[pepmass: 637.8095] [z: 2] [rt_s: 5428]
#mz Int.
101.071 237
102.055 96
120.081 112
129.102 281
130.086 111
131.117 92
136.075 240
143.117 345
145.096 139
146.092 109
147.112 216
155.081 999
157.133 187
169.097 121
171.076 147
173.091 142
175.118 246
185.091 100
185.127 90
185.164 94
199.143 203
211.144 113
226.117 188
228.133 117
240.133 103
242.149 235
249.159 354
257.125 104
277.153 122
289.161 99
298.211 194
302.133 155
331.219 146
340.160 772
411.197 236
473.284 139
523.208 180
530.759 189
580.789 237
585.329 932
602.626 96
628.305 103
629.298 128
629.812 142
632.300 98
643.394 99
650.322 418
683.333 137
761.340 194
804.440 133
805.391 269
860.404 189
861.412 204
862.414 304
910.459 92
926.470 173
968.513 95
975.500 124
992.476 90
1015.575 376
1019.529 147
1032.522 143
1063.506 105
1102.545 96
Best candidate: TAELVEAQERE [0.99]
Mods: none; Elemental formula: C52H87N15O22; Calculated monoisotopic mass: 1273.6150 Da; Mass error: -8.3 ppm; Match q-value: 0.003; Precursor neutral mass: 1273.604 Da; Peptide ends: one end was not made by the enzyme; Residues whose order the peaks leave open: T1-A2, A7-E11
What each peak is: {"b2-H2O+": 155.081, "immonium Q": 101.071, "y7+ iso1": 861.412, "y6+": 761.340, "y7+": 860.404, "b3+": 302.133, "b2+": 173.091, "a2+": 145.096, "precursor-NH3++": 629.298, "y5+": 632.300, "y9+": 1102.545, "immonium E": 102.055}

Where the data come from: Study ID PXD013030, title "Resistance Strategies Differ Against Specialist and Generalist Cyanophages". Sample conditions: organism: Synechococcus; treatment: cyanophage infection. The enzyme used for digestion was trypsin. Tandem mass spectra were obtained on Q Exactive by means of HCD fragmentation.